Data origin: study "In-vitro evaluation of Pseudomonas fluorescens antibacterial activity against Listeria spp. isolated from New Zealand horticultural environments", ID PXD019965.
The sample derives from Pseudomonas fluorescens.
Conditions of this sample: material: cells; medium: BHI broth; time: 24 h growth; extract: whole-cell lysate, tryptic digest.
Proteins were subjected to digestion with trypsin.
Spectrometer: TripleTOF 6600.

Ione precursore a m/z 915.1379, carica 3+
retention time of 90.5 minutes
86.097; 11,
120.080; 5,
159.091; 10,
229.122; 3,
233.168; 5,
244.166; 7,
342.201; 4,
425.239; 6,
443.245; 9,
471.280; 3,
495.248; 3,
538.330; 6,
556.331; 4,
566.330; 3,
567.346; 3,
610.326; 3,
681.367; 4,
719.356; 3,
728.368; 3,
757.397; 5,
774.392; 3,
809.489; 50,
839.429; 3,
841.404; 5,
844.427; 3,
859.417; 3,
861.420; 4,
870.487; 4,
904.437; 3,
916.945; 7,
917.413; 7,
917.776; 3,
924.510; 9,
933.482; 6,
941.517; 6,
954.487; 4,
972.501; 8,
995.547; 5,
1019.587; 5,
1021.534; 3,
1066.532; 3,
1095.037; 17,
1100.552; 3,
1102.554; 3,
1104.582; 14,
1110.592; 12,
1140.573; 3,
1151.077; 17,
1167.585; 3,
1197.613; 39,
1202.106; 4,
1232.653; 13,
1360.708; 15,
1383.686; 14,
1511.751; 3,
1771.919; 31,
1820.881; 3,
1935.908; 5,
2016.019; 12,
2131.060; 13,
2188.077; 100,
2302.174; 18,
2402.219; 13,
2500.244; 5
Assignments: 495.248 y5; 719.356 y7; 933.482 y9; 1771.919 y16; 2016.019 y18; 2131.060 y19; 2188.077 y20; 1151.077 y21^2; 2402.219 y22; 229.122 b2; 342.201 b3; 443.245 b4; 556.331 b5; 859.417 b8; 972.501 b9; 425.239 b4-18; 538.330 b5-18; 841.404 b8-18; 954.487 b9-18; 86.097 imm. L/I
Candidate peptides:
1. LDLTLGDMIPEEERVVTISHGGYAK [probable, 90%]
Elemental formula: C120H195N31O40S; Calculated monoisotopic mass: 2742.3898 Da; Precursor mass error: +0.7 ppm; Intensity explained: 43%; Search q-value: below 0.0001; From protein: DNA gyrase subunit A (gyrA, A0A423L5S0); Precursor neutral mass: 2742.392 Da